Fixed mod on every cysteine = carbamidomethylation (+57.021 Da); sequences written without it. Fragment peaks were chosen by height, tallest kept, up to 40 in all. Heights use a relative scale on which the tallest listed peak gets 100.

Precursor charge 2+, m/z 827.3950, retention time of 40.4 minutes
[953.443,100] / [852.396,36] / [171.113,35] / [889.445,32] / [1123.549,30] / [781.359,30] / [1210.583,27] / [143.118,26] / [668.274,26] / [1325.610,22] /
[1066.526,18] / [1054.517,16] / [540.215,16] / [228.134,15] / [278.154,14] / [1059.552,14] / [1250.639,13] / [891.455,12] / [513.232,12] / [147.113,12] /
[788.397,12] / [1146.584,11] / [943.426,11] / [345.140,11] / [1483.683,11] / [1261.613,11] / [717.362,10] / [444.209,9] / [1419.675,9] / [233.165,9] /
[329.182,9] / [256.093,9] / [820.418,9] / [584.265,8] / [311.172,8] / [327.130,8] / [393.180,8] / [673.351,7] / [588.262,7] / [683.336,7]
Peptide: VAGTDSGITALQM(+15.99)DMK - almost certain
Elemental formula: C67H116N18O26S2
Backbone bonds with an ion: 14 of 15
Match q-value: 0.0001
Protein: Polyribonucleotide nucleotidyltransferase (pnp, P72659)
Residues: 506-521
Taxon: Synechocystis sp.
Precursor neutral mass: 1652.775 Da
Labelled peaks:
[953.443,100] [y8] / [852.396,36] [y7] / [171.113,35] [b2] / [889.445,32] [y8-CH4SO] / [1123.549,30] [y10] / [781.359,30] [y6] / [1210.583,27] [y11] / [143.118,26] [a2] / [668.274,26] [y5] / [1325.610,22] [y12] /
[1066.526,18] [y9] / [1054.517,16] [unassigned] / [540.215,16] [y4] / [228.134,15] [b3] / [278.154,14] [y2] / [1059.552,14] [y10-CH4SO] / [1250.639,13] [unassigned] / [891.455,12] [unassigned] / [513.232,12] [b6-H2O] / [147.113,12] [y1] /
[788.397,12] [y7-CH4SO] / [1146.584,11] [y11-CH4SO] / [943.426,11] [unassigned] / [345.140,11] [internal-AGTD] / [1483.683,11] [y14] / [1261.613,11] [b13] / [717.362,10] [y6-CH4SO] / [444.209,9] [b5] / [1419.675,9] [y14-CH4SO] / [233.165,9] [unassigned] /
[329.182,9] [b4] / [256.093,9] [unassigned] / [820.418,9] [unassigned] / [584.265,8] [unassigned] / [311.172,8] [b4-H2O] / [327.130,8] [unassigned] / [393.180,8] [y3] / [673.351,7] [unassigned] / [588.262,7] [b7] / [683.336,7] [b8-H2O]

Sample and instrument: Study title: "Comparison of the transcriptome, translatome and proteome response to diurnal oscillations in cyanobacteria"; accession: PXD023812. The sample originates from Synechocystis sp. PCC 6803 substr. GT-I. Sample conditions: strain: PCC 6803 substrain GT-I; material: cells; medium: BG-11; setting: turbidostat photobioreactor, artificial day-night light regime, 7% CO2. Enzyme: trypsin. Instrument: Q Exactive HF; fragmentation: HCD.